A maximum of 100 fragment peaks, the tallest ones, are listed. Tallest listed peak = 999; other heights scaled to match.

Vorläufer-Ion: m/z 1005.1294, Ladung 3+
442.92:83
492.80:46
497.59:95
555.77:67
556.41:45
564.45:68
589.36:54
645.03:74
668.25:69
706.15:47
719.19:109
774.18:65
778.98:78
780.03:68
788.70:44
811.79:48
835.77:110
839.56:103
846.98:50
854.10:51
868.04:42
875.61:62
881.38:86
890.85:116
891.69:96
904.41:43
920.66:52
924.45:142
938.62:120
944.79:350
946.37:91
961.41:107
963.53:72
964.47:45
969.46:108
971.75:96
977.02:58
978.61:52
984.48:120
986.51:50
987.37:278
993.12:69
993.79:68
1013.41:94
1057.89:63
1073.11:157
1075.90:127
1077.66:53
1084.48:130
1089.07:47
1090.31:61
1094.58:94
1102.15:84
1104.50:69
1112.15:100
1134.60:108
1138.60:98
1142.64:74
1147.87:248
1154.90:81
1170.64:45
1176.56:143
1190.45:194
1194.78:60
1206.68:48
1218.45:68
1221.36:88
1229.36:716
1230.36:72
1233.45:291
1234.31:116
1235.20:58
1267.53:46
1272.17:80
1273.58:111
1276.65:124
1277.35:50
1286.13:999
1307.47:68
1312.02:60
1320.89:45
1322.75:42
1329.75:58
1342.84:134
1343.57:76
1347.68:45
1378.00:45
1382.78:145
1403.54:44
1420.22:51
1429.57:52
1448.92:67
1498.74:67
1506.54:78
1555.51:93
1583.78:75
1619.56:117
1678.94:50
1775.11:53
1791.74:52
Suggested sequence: EIEVM[Oxidation]SYIQQVTEWEREQYLNM[Oxidation]Y
Estimated confidence: 0.90
PTMs: oxidation on M5 and oxidation on M22
Calculated monoisotopic mass: 3012.3521 Da
Error: +4.7 ppm
Intensity explained: 30%
Bond coverage: 7 of 22
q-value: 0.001
Protein: Glutamine synthetase (C8U37_111101, A0A2T5IJL2)
Location: 422-444
Taxon: Trichococcus patagoniensis
Measured neutral mass: 3012.366 Da
Residues the ladder does not order: E1-V4, M5-S6, Y7-V11, T12-E17, N21-Y23
Fragment annotation:
y3: 442.92
y4: 556.41
y5: 719.19
y12²⁺: 839.56
y17²⁺: 1154.90
y19²⁺: 1272.17
b17²⁺: 1084.48
b18²⁺: 1147.87
b19²⁺: 1229.36
b20²⁺: 1286.13
y10-H2O: 1429.57
b8-H2O: 963.53
y14-NH3²⁺ or b22³⁺: 944.79
b8-H2O M+1: 964.47

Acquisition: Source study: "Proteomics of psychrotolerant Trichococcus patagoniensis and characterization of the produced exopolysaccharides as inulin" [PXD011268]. The sample analysed here came from Trichococcus patagoniensis. Experimental condition: strain: DSM 18806T; material: cells; treatment: growth at 30 °C; extract: French press lysate, in-gel tryptic digest; fraction: gel slice b. Digestion was done with trypsin. Instrument: LTQ Orbitrap; fragmentation: CID. Fragment tolerance: 0.5 m/z.